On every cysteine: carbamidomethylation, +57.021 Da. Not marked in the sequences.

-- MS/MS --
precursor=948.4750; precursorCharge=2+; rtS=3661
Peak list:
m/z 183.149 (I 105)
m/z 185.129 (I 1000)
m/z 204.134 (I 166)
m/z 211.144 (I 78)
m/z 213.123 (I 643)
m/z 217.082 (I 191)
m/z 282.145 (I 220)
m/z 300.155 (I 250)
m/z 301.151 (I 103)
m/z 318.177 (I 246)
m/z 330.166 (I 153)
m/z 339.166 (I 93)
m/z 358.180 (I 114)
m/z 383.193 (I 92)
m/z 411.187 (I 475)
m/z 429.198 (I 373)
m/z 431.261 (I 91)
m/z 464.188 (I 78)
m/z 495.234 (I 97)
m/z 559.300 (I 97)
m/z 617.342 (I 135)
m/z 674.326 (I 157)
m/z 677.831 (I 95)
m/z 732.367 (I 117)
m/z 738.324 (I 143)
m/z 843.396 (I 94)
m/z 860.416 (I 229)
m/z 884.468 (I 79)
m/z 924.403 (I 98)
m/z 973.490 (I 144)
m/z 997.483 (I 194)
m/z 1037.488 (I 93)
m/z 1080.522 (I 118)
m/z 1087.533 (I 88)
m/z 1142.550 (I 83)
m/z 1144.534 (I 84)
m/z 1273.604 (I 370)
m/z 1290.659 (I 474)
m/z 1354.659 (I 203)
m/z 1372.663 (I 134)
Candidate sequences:
1) [+26.0157]-SVSELPIM[+15.9949]HQDWLNGK, strong
Precursor mass error: +5.6 ppm | Backbone bonds with an ion: 10 of 15 | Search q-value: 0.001 | Residues whose order the peaks leave open: S1-V2, P6-M8, H9-Q10, G15-K16
Annotated peaks: 204.13 y2, 318.18 y3, 431.26 y4, 617.34 y5, 732.37 y6, 997.48 y8, 1354.66 y11, 677.83 y11++, 213.12 b2, 300.16 b3, 429.20 b4, 301.15 y3-NH3, 843.40 y7-NH3, 1080.52 y9-CH4SO, 1290.66 y11-CH4SO, 282.15 b3-H2O, 411.19 b4-H2O, 185.13 a2, 183.15 int(LP-CO), 211.14 int(LP), 217.08 int(SE), 330.17 int(SEL), 358.18 int(PIM[+15.9949]), 738.32 int(PIM[+15.9949]HQD)

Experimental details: Proteins were digested with trypsin. Spectra from Q Exactive, fragmentation method HCD.